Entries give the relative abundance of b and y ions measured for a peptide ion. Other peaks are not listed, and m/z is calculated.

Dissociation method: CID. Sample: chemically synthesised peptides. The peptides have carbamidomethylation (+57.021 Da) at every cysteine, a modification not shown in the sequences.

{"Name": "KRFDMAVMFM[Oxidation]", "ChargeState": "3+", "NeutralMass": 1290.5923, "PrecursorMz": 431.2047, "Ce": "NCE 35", "MZ": [143.105, 166.053, 274.153, 285.203, 313.122, 339.673, 375.192, 424.726, 444.162, 490.246, 543.231, 547.299, 563.780, 582.256, 614.268, 678.339, 745.308, 749.376, 848.445, 979.485], "int": [1, 18, 1, 1, 17, 1, 2, 6, 2, 26, 1, 1, 100, 1, 1, 1, 1, 1, 1, 1], "ann": ["b2^2+", "y1", "b4^2+", "b2", "y2", "b5^2+", "b6^2+", "b7^2+", "y3", "b8^2+", "y4", "b4", "b9^2+", "y9^2+", "y5", "b5", "y6", "b6", "b7", "b8"]}

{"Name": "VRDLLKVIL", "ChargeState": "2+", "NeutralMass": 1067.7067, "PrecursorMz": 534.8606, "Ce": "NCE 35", "MZ": [245.186, 256.177, 293.220, 299.190, 344.254, 349.762, 363.237, 371.204, 407.276, 412.771, 469.313, 472.349, 484.288, 485.326, 585.433, 597.372, 698.517, 725.467, 813.544, 824.535, 937.619], "int": [14, 2, 1, 1, 1, 1, 5, 4, 1, 55, 100, 4, 4, 2, 1, 35, 2, 47, 1, 30, 1], "ann": ["y2", "b2", "y5^2+", "b5^2+", "y3", "y6^2+", "b6^2+", "b3", "y7^2+", "b7^2+", "b8^2+", "y4", "b4", "y8^2+", "y5", "b5", "y6", "b6", "y7", "b7", "b8"]}

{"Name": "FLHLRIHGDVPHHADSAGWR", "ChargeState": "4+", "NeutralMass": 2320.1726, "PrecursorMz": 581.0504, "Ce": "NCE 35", "MZ": [175.119, 181.103, 223.139, 245.132, 256.155, 260.834, 261.160, 306.520, 325.528, 334.206, 346.162, 346.162, 361.198, 363.870, 378.513, 396.893, 398.219, 418.220, 429.244, 449.878, 450.210, 459.277, 468.885, 487.788, 489.257, 511.303, 514.571, 518.739, 520.616, 544.295, 545.301, 552.266, 567.265, 576.289, 594.835, 604.300, 611.648, 616.800, 635.327, 641.994, 643.362, 654.334, 667.404, 674.313, 687.681, 691.316, 702.824, 711.891, 716.361, 725.375, 762.353, 771.353, 780.421, 780.488, 827.895, 873.453, 899.412, 917.547, 952.487, 962.488, 980.998, 1036.471, 1087.559, 1089.595, 1133.524, 1188.664], "int": [2, 1, 1, 2, 1, 4, 4, 2, 1, 3, 2, 2, 2, 1, 2, 4, 8, 6, 1, 44, 44, 13, 2, 7, 7, 26, 11, 13, 21, 37, 28, 10, 89, 8, 7, 10, 5, 22, 3, 43, 7, 2, 3, 3, 100, 23, 13, 59, 6, 9, 29, 6, 6, 6, 5, 1, 6, 2, 3, 1, 1, 1, 1, 1, 1, 3], "ann": ["y1", "y2^2+", "b5^3+", "y4^2+", "b4^2+", "b6^3+", "b2", "b7^3+", "b8^3+", "b5^2+", "y6^2+", "y9^3+", "y2", "b9^3+", "y10^3+", "b10^3+", "b3", "y3", "b11^3+", "y12^3+", "y8^2+", "b7^2+", "y13^3+", "b8^2+", "y4", "b4", "y14^3+", "y9^2+", "b13^3+", "b14^3+", "b9^2+", "y15^3+", "y10^2+", "y5", "b10^2+", "y16^3+", "b16^3+", "y11^2+", "b17^3+", "y17^3+", "b11^2+", "b18^3+", "b5", "y12^2+", "y18^3+", "y6", "y13^2+", "b12^2+", "b19^3+", "y19^3+", "y7", "y14^2+", "b13^2+", "b6", "y15^2+", "b15^2+", "y8", "b7", "b17^2+", "y17^2+", "b18^2+", "y9", "y19^2+", "b9", "y10", "b10"]}